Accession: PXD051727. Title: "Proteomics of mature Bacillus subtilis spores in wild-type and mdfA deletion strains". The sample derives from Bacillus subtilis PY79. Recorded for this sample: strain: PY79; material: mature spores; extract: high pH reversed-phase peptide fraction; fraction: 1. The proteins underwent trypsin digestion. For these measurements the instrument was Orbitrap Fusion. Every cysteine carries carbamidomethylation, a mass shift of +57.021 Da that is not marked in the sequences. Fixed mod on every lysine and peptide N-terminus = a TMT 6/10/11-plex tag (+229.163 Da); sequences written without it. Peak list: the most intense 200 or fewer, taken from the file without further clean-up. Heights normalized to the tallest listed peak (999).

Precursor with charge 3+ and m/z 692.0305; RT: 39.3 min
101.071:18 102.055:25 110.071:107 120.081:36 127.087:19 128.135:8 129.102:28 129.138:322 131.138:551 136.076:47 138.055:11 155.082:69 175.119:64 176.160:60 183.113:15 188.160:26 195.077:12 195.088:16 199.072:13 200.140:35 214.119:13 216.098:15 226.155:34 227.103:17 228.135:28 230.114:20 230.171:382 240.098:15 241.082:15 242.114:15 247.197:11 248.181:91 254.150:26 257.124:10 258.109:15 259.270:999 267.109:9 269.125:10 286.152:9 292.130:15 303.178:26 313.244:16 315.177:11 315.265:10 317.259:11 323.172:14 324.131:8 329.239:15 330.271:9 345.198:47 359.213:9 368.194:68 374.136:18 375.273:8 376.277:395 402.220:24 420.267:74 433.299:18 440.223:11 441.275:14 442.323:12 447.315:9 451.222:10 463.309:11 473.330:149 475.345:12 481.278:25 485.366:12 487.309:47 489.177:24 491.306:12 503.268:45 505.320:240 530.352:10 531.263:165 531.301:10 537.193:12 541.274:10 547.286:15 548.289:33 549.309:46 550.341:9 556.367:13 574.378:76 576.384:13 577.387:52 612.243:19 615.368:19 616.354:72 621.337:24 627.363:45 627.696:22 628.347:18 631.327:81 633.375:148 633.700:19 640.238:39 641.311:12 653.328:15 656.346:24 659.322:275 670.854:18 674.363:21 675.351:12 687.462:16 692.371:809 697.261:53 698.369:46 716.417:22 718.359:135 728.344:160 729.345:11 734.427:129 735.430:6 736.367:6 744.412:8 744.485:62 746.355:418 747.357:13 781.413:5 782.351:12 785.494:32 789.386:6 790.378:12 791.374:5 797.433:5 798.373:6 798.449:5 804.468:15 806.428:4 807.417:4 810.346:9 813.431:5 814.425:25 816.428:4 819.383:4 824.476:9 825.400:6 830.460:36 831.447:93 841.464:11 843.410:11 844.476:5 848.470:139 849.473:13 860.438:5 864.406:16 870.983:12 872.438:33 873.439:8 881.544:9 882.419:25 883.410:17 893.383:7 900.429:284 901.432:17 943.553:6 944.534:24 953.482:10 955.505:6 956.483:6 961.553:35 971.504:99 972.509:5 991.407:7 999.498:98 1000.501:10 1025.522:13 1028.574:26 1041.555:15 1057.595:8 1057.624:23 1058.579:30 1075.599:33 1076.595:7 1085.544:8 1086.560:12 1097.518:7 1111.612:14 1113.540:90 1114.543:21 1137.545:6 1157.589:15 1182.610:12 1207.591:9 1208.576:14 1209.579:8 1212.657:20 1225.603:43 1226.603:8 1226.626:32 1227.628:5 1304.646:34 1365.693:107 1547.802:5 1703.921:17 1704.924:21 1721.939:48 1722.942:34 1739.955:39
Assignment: DGEQSPGVNLNTQEK
ID confidence: secure, 99%
Next best: none found
Theoretical neutral mass: 2073.0744 Da; Precursor error: -2.3 ppm; Share of listed intensity explained: 54%; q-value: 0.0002; Source protein: 2-isopropylmalate synthase (leuA, P94565); Measured neutral mass: 2073.070 Da; Stretches of unproven order: none
Marked peaks: 101.07 (imm. Q), 102.06 (imm. E), 127.09 (int PG-CO), 128.14 (reporter), 129.14 (reporter), 131.14 (reporter), 155.08 (int PG), 200.14 (int NL-CO), 214.12 (int VN), 216.10 (int QS), 228.14 (int NL), 230.11 (int TQ), 230.17 (tag ion), 240.10 (int EQ-H2O), 242.11 (int SPG), 254.15 (int PGV), 258.11 (int EQ), 345.20 (b1), 368.19 (int PGVN), 376.28 (y1), 402.22 (b2), 481.28 (y6++), 487.31 (y2-H2O), 503.27 (a3), 505.32 (y2), 531.26 (b3), 615.37 (y3-H2O), 616.35 (y9++), 631.33 (a4), 633.38 (y3), 641.31 (b4-H2O), 659.32 (b4), 716.42 (y4-H2O), 718.36 (a5), 728.34 (b5-H2O), 729.35 (b5-H2O 13C), 734.43 (y4), 735.43 (y4 13C), 746.36 (b5), 747.36 (b5 13C), 825.40 (b6-H2O), 830.46 (y5-H2O), 831.45 (y5-NH3), 843.41 (b6), 848.47 (y5), 849.47 (y5 13C), 872.44 (a7), 873.44 (a7 13C), 882.42 (b7-H2O), 883.41 (b7-NH3), 900.43 (b7), 901.43 (b7 13C), 943.55 (y6-H2O), 944.53 (y6-NH3), 961.55 (y6), 971.50 (a8), 972.51 (a8 13C), 999.50 (b8), 1000.50 (b8 13C), 1057.60 (y7-H2O), 1058.58 (y7-NH3), 1075.60 (y7), 1076.60 (y7 13C), 1085.54 (a9), 1113.54 (b9), 1114.54 (b9 13C), 1226.63 (b10), 1227.63 (b10 13C)